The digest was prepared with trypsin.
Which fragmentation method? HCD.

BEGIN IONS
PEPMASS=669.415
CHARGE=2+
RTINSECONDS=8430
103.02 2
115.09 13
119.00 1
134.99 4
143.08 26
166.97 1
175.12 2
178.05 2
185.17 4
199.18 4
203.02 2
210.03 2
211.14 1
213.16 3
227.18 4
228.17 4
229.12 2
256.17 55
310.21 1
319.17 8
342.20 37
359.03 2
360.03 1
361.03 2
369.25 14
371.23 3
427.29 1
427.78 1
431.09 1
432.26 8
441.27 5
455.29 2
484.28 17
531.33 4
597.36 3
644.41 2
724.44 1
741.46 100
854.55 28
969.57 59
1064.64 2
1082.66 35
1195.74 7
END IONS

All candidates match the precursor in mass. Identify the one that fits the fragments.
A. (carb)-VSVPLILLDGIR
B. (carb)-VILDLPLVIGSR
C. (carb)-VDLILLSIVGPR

(carb)-VILDLPLVIGSR, choice B.

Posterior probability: 99%
Labelled peaks:
y1 175.12
y3 319.17
y4 432.26
y5 531.33
y6 644.41
y7 741.46
y7++ 371.23
y8 854.55
y8++ 427.78
y9 969.57
y10 1082.66
y11 1195.74
b1 143.08
b2 256.17
b3 369.25
b4 484.28
b5 597.36
y7-NH3 724.44
y10-H2O 1064.64
a1 115.09
a2 228.17
int LV-CO 185.17
int IL-CO 199.18
int LP 211.14
int LV 213.16
int IL 227.18
int LD 229.12
int PLV 310.21
int ILD 342.20
int ILDL 455.29